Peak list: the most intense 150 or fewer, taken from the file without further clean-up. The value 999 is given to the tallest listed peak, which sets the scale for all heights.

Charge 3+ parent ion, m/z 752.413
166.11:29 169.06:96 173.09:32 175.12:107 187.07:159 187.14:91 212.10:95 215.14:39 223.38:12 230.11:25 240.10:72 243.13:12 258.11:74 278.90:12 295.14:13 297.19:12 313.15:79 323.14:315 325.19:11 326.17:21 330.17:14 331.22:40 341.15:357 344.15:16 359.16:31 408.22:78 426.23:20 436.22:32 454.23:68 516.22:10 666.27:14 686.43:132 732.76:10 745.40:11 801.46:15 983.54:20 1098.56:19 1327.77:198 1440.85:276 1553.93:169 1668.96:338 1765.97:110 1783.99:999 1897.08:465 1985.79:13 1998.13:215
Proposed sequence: EGATLDDILGLKVEDLLERR - secure, 99%
Modifications: none | Formula: C97H167N27O34 | Explained intensity: 84% | Backbone bonds with an ion: 13 of 19 | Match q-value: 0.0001 | From protein: Small ribosomal subunit protein uS4 (rps4p, A0A060HHK3) | Precursor neutral mass: 2254.217 Da | Order not shown by the fragments: E1-G2, G10-L11, K12-E14, L16-E18
Fragment annotation: y1 (175.12) | y2 (331.22) | y2++ (166.11) | y5 (686.43) | y6 (801.46) | y11 (1327.77) | y12 (1440.85) | y13 (1553.93) | y14 (1668.96) | y15 (1783.99) | y16 (1897.08) | y17 (1998.13) | b2 (187.07) | b3 (258.11) | b4 (359.16) | b11 (1098.56) | y15-H2O (1765.97) | b2-H2O (169.06) | b3-H2O (240.10) | b4-H2O (341.15) | b5-H2O (454.23) | a3 (230.11) | int. AT (173.09) | int. TL-CO (187.14) | int. TL (215.14) | int. LE (243.13) | int. TLD (330.17) | int. LDD (344.15)

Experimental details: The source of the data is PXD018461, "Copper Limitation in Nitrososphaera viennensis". Sample species: Nitrososphaera viennensis EN76. The sample: strain: EN76; material: cells; treatment: copper limitation (TETA chelator); time: 13 days; extract: TRIzol protein extract. Protease used: trypsin. MS instrument: Q Exactive Plus. Peaks come from MaxQuant's processed lists, in which most multiply charged fragments are given as 1+.